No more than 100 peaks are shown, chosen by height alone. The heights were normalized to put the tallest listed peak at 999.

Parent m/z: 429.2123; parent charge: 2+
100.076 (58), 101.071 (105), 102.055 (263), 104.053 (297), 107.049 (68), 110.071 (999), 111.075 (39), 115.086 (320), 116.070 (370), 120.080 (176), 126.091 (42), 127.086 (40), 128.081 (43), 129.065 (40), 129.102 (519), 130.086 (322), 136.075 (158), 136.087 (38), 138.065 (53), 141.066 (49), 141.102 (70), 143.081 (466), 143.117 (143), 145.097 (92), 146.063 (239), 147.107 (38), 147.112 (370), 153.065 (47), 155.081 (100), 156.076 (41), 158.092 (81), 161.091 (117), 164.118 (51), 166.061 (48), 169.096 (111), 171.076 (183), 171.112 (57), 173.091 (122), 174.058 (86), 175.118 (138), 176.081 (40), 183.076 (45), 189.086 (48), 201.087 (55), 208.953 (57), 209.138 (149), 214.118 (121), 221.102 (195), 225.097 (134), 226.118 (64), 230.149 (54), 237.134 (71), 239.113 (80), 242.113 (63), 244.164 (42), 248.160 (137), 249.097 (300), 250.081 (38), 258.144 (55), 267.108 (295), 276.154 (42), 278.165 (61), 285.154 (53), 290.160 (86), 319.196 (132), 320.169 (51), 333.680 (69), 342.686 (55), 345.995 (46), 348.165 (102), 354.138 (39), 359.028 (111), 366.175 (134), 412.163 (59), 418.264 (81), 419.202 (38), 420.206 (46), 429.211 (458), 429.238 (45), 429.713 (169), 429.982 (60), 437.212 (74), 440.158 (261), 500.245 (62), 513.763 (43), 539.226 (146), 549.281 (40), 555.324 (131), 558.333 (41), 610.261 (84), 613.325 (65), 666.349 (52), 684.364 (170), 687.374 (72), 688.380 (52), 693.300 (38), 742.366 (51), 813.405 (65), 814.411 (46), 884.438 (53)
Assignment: (+42.01)-MEHVATK 99%
PTMs: acetylation on the N-terminus
Elemental formula: C36H60N10O12S
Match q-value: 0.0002
Neutral mass: 856.410 Da
Order not shown by the fragments: none
Ions assigned:
| m/z | ion |
|---|---|
| 110.07 | H immonium |
| 129.10 | y1-H2O |
| 429.21 | precursor²⁺ |
| 147.11 | y1 |
| 130.09 | y1-NH3 |
| 104.05 | M immonium |
| 102.06 | E immonium |
| 440.16 | b3 |
| 146.06 | a1 |
| 684.36 | y6 |
| 429.71 | precursor²⁺ iso1 |
| 539.23 | b4 |
| 248.16 | y2 |
| 366.18 | EHV internal |
| 319.20 | y3 |
| 555.32 | y5 |
| 348.17 | EHV-H2O internal |
| 174.06 | b1 |
| 610.26 | b5 |
| 418.26 | y4 |
| 437.21 | EHVA internal |
| 333.68 | y6-H2O²⁺ |
| 278.17 | y5²⁺ |
| 412.16 | a3 |
| 342.69 | y6²⁺ |
| 230.15 | y2-H2O |
| 666.35 | y6-H2O |
| 420.21 | precursor-H2O²⁺ |
| 111.08 | H immonium iso1 |
| 693.30 | b6-H2O |

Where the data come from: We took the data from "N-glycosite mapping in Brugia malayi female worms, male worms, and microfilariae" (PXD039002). Material from Brugia malayi was analysed. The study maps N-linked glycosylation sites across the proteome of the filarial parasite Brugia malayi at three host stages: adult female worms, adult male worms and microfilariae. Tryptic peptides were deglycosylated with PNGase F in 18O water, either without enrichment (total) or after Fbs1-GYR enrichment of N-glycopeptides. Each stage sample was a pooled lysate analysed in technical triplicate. Experimental condition: material: microfilariae; time: microfilariae; treatment: PNGase F deglycosylation in 18O water; extract: total tryptic peptides (no enrichment). The digestion used trypsin. The mass spectrometer used was Q Exactive, with HCD as the fragmentation method.